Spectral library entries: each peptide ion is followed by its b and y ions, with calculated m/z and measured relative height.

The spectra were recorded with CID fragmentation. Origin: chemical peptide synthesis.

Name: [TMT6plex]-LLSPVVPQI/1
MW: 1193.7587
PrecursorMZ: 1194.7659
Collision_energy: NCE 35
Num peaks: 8
343.254 10 b1
357.213 10 y3
456.338 60 b2
543.370 160 b3
652.403 20 y6
739.435 310 y7
838.560 999 b6
1063.671 70 b8

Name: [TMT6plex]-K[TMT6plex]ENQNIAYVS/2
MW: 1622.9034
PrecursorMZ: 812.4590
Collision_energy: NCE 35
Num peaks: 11
536.811 120 b5(2+)
587.428 20 b1
593.353 270 b6(2+)
628.872 559 b7(2+)
710.403 999 b8(2+)
716.471 30 b2
759.938 919 b9(2+)
794.404 70 y7
958.572 10 b4
1185.699 20 b6
1256.736 20 b7

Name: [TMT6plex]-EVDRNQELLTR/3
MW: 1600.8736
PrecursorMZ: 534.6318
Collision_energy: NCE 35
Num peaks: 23
175.119 206 y1
276.167 119 y2
359.213 217 b1
389.251 239 y3
422.230 54 b5(2+)
458.281 217 b2
486.259 65 b6(2+)
502.335 630 y4
515.294 380 y8(2+)
550.780 999 b7(2+)
572.807 65 y9(2+)
573.308 923 b3
607.322 554 b8(2+)
622.341 185 y10(2+)
631.377 271 y5
663.864 554 b9(2+)
714.388 608 b10(2+)
729.409 33 b4
759.436 130 y6
873.479 185 y7
971.511 11 b6
1100.553 11 b7
1213.637 22 b8

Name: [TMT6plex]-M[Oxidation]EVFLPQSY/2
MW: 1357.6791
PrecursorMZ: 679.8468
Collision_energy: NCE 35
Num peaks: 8
269.113 30 y2
494.225 849 y4
605.317 50 b3
607.309 130 y5
752.385 160 b4
754.377 60 y6
865.469 999 b5
1090.580 60 b7

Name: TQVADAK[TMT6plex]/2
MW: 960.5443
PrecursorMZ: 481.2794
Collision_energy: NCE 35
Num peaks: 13
230.114 739 b2
317.192 30 y4(2+)
329.182 589 b3
366.726 60 y5(2+)
376.276 470 y1
400.219 300 b4
430.756 50 y6(2+)
447.313 420 y2
515.246 230 b5
562.340 549 y3
586.283 190 b6
633.377 919 y4
732.445 999 y5

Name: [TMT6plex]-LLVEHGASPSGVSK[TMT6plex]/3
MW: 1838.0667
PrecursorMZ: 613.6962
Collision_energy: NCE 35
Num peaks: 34
343.254 30 b1
353.718 10 y5(2+)
376.276 240 y1
402.245 260 y6(2+)
411.258 290 b5(2+)
439.768 400 b6(2+)
445.761 120 y7(2+)
456.338 40 b2
463.308 430 y2
475.287 519 b7(2+)
481.279 80 y8(2+)
509.790 999 y9(2+)
518.803 949 b8(2+)
555.407 100 b3
562.376 160 y3
567.329 110 b9(2+)
578.320 210 y10(2+)
619.398 170 y4
639.356 100 b11(2+)
642.841 10 y11(2+)
684.449 300 b4
688.890 200 b12(2+)
692.375 40 y12(2+)
706.430 210 y5
732.406 100 b13(2+)
748.917 50 y13(2+)
803.482 909 y6
821.508 210 b5
878.530 20 b6
890.514 220 y7
949.567 80 b7
961.552 50 y8
1018.573 120 y9
1036.599 90 b8

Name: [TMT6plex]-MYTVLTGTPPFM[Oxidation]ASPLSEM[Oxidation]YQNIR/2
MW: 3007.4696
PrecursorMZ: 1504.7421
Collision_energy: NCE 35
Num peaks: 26
524.274 100 b2
625.322 250 b3
693.368 25 y5
724.390 400 b4
837.474 549 b5
840.403 50 y6
938.522 400 b6
956.950 75 y16(2+)
995.543 275 b7
1056.478 75 y8
1096.591 999 b8
1143.051 50 y20(2+)
1243.109 25 y22(2+)
1266.615 275 y10
1290.697 75 b10
1324.640 25 y23(2+)
1353.647 150 y11
1424.684 125 y12
1437.765 50 b11
1571.719 50 y13
1584.800 25 b12
1655.837 50 b13
1718.788 25 y14
1742.870 100 b14
1815.840 50 y15
1912.893 599 y16

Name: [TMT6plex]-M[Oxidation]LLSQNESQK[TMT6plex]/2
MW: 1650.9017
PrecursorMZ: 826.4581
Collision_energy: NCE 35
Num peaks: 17
376.276 325 y1
377.206 277 b1
490.290 289 b2
504.334 108 y2
591.366 686 y3
603.374 445 b3
690.406 180 b4
720.409 180 y4
834.452 277 y5
932.507 60 b6
962.510 325 y6
1049.542 999 y7
1061.550 289 b7
1148.582 60 b8
1162.627 385 y8
1275.711 385 y9
1276.641 361 b9

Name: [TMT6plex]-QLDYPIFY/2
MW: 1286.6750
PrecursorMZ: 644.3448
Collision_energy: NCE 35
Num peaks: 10
329.150 424 y2
358.229 27 b1
471.313 27 b2
539.286 465 y4
586.340 68 b3
702.350 27 y5
749.403 452 b4
817.377 14 y6
959.540 999 b6
1106.608 110 b7

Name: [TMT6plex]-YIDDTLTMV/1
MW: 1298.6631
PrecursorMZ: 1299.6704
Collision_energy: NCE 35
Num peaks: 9
393.234 71 b1
506.318 151 b2
621.345 605 b3
736.371 999 b4
837.419 535 b5
907.444 20 y8
950.503 959 b6
1051.551 949 b7
1182.591 848 b8

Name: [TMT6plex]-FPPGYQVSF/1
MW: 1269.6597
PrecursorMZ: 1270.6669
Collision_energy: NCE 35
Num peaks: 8
377.239 10 b1
643.309 10 y5
791.429 40 b5
797.383 30 y7
894.436 999 y8
919.488 90 b6
1018.556 110 b7
1105.588 360 b8

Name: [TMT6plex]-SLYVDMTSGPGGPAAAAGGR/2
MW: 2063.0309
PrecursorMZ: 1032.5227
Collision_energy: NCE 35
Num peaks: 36
317.202 70 b1
360.199 20 y4
430.286 180 b2
431.236 50 y5
502.273 10 y6
513.260 40 y13(2+)
573.310 10 y7
593.350 290 b3
670.363 90 y8
692.418 260 b4
727.385 100 y9
784.406 70 y10
807.445 969 b5
817.883 40 y18(2+)
874.425 50 y19(2+)
881.459 230 y11
938.485 519 b6
1025.512 130 y13
1039.533 40 b7
1126.565 290 b8
1183.587 110 b9
1257.600 999 y15
1280.639 20 b10
1337.661 90 b11
1372.627 290 y16
1394.682 60 b12
1471.696 250 y17
1491.735 20 b13
1562.772 70 b14
1633.809 80 b15
1634.759 170 y18
1704.846 50 b16
1747.843 70 y19
1775.884 30 b17
1832.905 10 b18
1889.927 20 b19

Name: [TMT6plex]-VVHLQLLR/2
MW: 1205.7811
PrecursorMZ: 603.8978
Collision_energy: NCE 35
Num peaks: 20
175.119 80 y1
288.203 40 y2
329.239 410 b1
339.729 80 b4(2+)
390.248 120 y6(2+)
401.287 60 y3
403.758 999 b5(2+)
428.307 380 b2
439.782 50 y7(2+)
460.300 549 b6(2+)
516.842 120 b7(2+)
529.346 150 y4
565.366 370 b3
642.430 180 y5
678.450 270 b4
779.489 549 y6
806.509 210 b5
878.557 859 y7
919.593 240 b6
1032.677 370 b7